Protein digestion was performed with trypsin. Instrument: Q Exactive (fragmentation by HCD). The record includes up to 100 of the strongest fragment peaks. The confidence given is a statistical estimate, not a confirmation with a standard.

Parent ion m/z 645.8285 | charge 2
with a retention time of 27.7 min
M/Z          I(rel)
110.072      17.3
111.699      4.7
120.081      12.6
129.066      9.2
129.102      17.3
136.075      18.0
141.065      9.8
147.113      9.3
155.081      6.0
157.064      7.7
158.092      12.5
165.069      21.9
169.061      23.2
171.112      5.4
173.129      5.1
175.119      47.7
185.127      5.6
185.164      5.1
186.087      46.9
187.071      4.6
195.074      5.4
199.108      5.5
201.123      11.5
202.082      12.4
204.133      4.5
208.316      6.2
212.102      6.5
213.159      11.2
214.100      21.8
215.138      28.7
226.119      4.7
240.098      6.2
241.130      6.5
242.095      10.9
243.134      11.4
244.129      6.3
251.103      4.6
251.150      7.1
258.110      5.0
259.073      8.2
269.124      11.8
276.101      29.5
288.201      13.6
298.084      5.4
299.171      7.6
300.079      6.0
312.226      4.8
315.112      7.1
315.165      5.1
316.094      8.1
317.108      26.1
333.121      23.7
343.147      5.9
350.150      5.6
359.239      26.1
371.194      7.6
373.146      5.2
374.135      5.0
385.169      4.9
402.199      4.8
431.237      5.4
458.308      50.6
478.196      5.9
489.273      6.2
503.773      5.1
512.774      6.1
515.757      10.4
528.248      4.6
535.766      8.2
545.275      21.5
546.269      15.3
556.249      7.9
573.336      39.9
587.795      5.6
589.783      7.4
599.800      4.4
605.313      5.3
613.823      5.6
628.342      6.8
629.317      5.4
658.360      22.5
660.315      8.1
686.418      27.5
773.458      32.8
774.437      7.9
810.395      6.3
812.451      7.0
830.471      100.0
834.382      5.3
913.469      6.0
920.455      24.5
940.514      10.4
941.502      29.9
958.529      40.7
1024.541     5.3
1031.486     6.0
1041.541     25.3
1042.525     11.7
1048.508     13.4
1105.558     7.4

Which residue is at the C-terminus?
R, arginine.

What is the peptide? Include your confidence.
GQM[+15.9949]QGSIDVALR (very high)

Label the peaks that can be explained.
y8 (830.471) | y4 (458.308) | y1 (175.119) | b2 (186.087) | y9 (958.529) | y5 (573.336) | y7 (773.458) | y9-NH3 (941.502) | internal QM[+15.9949] (276.101) | y6 (686.418) | y3 (359.239) | b3 (333.121) | b2-NH3 (169.061) | y2 (288.201) | a2 (158.092) | b3-CH4SO (269.124) | internal SI (201.123) | y9-H2O (940.514) | b3-NH3 (316.094) | y10 (1105.558) | b3-H2O (315.112) | y8-H2O (812.451) | internal AL (185.127) | p-CH4SO²⁺ (613.823) | internal VA (171.112) | internal SI-CO (173.129)

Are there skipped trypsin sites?
None.

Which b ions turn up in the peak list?
b2 and b3.

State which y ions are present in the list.
y1, y2, y3, y4, y5, y6, y7, y8, y9 and y10.

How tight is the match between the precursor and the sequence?
m/z (calc) = 645.8272; error = +2.1 ppm.